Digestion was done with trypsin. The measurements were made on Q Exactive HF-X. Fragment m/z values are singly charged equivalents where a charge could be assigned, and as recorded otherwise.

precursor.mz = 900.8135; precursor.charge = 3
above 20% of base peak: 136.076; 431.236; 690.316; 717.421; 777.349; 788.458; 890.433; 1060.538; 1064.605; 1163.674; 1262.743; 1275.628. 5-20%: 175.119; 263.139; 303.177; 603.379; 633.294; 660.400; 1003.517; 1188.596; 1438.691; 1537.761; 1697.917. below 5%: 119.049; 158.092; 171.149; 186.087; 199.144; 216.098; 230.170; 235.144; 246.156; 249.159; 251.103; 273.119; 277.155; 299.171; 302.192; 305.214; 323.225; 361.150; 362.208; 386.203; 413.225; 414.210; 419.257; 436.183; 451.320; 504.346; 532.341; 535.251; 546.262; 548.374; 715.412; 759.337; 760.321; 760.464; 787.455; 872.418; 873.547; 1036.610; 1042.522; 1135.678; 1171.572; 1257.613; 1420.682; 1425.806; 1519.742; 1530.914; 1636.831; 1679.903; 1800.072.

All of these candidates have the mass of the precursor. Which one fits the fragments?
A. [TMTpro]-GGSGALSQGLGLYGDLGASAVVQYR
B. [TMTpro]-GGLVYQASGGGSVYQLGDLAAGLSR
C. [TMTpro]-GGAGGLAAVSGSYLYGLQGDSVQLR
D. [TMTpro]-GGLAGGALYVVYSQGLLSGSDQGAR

D, that is, [TMTpro]-GGLAGGALYVVYSQGLLSGSDQGAR.

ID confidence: very strong, 99%
Peak identities: 136.076 = imm Y, 158.092 = y1-NH3+, 171.149 = VV-CO internal, 175.119 = y1+, 186.087 = QG internal, 199.144 = VV internal, 216.098 = SQ internal, 235.144 = YV-CO internal, 246.156 = y2+, 249.159 = LY-CO internal, 251.103 = YS internal, 263.139 = YV internal, 273.119 = SQG internal, 277.155 = LY internal, 299.171 = QGL internal, 303.177 = y3+, 305.214 = tag ion, 362.208 = YVV internal, 386.203 = SQGL internal, 413.225 = y4-H2O+, 414.210 = y4-NH3+, 419.257 = b2+, 431.236 = y4+, 436.183 = YSQG internal, 504.346 = a3+, 532.341 = b3+, 546.262 = y5+, 603.379 = b4+, 633.294 = y6+, 660.400 = b5+, 690.316 = y7+, 717.421 = b6+, 759.337 = y8-H2O+, 760.321 = y8-NH3+, 760.464 = a7+, 777.349 = y8+, 788.458 = b7+, 872.418 = y9-H2O+, 890.433 = y9+, 1003.517 = y10+, 1036.610 = a9+, 1042.522 = y11-H2O+, 1060.538 = y11+, 1064.605 = b9+, 1135.678 = a10+, 1163.674 = b10+, 1171.572 = y12-NH3+, 1188.596 = y12+, 1257.613 = y13-H2O+, 1262.743 = b11+, 1275.628 = y13+, 1420.682 = y14-H2O+, 1425.806 = b12+, 1438.691 = y14+, 1519.742 = y15-H2O+, 1537.761 = y15+, 1636.831 = y16+, 1679.903 = b15-H2O+, 1697.917 = b15+